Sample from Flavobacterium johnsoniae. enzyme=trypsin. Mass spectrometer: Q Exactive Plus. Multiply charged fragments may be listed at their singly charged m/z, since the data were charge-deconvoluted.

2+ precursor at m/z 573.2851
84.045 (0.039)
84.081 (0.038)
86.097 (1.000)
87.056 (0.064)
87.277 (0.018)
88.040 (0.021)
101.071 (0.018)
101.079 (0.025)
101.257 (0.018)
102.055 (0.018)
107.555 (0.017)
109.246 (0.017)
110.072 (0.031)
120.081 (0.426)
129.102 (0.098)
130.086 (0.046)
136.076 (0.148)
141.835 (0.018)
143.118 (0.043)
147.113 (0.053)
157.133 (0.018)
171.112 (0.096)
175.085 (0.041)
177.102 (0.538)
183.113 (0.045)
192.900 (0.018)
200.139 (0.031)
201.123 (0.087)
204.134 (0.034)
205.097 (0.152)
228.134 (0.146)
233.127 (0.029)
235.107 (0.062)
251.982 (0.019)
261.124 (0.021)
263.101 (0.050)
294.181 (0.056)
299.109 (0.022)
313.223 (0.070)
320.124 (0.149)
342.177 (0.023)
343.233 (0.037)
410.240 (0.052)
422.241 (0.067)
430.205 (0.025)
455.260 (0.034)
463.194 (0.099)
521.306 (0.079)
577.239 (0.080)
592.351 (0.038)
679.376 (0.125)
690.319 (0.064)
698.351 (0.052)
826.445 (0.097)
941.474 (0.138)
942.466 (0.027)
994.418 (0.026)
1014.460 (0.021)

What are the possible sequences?
#1 GFDFSAVGAFK, confident, 99%

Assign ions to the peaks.
84.081 -> K-17 immonium | 88.040 -> D immonium | 120.081 -> F immonium | 129.102 -> y1-18 | 130.086 -> y1-17 | 147.113 -> y1 | 177.102 -> a2 | 205.097 -> b2 | 228.134 -> int(AVG) | 294.181 -> y2 | 320.124 -> b3 | 422.241 -> y4 | 521.306 -> y5 | 592.351 -> y6 | 679.376 -> y7 | 826.445 -> y8 | 941.474 -> y9